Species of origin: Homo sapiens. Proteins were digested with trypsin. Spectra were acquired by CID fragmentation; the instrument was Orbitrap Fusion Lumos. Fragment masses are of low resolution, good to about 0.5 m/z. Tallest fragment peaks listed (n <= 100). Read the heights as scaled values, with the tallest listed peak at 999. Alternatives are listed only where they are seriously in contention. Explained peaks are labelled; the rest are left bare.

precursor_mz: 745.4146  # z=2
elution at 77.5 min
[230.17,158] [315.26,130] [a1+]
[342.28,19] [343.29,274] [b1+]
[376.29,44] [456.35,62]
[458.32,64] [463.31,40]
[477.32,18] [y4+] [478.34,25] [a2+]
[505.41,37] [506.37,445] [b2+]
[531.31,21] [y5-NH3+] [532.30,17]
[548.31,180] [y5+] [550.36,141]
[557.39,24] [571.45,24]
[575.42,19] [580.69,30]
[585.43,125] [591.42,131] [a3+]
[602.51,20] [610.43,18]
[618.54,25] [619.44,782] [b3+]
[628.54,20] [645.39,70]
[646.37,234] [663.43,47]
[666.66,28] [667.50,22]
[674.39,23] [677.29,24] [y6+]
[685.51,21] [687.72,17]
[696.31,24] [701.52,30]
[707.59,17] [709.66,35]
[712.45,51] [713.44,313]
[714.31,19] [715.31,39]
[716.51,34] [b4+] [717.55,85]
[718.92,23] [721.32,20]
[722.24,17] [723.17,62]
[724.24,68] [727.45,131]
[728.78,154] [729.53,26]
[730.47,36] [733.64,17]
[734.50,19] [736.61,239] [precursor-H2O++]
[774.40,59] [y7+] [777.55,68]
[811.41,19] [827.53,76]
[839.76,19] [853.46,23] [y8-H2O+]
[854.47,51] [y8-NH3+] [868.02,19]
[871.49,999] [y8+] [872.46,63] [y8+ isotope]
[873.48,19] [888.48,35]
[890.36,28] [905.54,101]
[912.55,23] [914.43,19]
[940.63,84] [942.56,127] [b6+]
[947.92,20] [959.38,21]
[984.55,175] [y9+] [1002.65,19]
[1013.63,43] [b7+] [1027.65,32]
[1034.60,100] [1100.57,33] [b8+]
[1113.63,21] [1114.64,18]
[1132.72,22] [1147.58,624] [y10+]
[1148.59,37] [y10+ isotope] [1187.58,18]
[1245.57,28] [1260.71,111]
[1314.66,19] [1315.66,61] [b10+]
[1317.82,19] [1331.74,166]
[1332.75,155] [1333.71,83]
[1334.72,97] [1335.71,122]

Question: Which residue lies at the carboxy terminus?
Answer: The residue is arginine (R).

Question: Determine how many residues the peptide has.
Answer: The peptide is 11 residues long.

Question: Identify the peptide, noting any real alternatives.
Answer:
1. (tmt)-IYLPPEASSQR, 0.99

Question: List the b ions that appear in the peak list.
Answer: b1, b2, b3, b4, b6, b7, b8 and b10.

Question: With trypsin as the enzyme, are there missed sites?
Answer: No, none.

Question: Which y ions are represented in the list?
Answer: y4, y5, y6, y7, y8, y9 and y10.